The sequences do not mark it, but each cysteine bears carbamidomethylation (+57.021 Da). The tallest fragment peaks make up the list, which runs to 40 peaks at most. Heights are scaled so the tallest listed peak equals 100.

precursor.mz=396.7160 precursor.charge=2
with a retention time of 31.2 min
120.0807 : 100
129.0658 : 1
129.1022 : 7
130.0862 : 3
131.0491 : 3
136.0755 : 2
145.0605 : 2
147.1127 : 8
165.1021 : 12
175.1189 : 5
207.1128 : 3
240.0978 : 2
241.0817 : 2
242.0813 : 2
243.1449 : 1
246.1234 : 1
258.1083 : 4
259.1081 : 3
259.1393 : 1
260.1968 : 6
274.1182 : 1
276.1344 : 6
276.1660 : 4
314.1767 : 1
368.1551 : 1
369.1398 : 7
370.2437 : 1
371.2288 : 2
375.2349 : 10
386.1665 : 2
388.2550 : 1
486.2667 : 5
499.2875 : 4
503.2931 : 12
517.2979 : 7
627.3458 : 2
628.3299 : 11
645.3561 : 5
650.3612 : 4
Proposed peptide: FQEAAVK, 0.45 / QFEAAVK, 0.30 / other, 0.25
The order of two neighbouring residues is in doubt.
Ions assigned, assuming the first: immonium F 120.0807, y_1-H2O 129.1022, y_1-NH3 130.0862, y_1 147.1127, QE-H2O internal 240.0978, QE internal 258.1083, b_2-NH3 259.1081, b_2 276.1344, y_6-H2O++ 314.1767, y_4-H2O 370.2437, y_4-NH3 371.2288, y_4 388.2550, y_5-H2O 499.2875, y_5 517.2979, y_6-H2O 627.3458, y_6-NH3 628.3299, y_6 645.3561

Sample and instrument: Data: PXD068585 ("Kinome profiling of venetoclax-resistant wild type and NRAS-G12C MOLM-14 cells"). The sample was taken from Homo sapiens. Experimental condition: strain: MOLM-14; material: cells; genotype: NRAS G12C; extract: multiplexed kinase inhibitor bead enrichment. The digest was prepared with trypsin. MS/MS on Q Exactive HF, fragmentation by HCD.